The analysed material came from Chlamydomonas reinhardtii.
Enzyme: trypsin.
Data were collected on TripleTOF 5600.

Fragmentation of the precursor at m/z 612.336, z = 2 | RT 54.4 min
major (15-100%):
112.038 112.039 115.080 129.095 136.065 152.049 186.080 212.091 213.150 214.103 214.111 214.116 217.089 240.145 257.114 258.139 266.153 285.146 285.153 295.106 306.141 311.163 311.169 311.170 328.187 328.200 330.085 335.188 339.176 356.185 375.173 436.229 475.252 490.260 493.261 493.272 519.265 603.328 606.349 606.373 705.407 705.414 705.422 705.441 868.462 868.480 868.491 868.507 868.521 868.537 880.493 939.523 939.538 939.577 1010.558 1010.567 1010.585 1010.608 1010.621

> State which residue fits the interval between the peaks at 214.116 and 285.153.
The step is 71.037; alanine (A) has residue mass 71.037 and matches it.

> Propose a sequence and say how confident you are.
VNAAYVIGTSTK 99%

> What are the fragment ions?
y3: 335.188
y5: 493.261
y6: 606.349
y7: 705.414
y8: 868.480
y9: 939.523
y10: 1010.558
b2: 214.116
b3: 285.153
b5: 519.265
y5-18: 475.252
precursor-18(2+): 603.328

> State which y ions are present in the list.
y3, y5, y6, y7, y8, y9 and y10.

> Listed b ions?
b2, b3 and b5.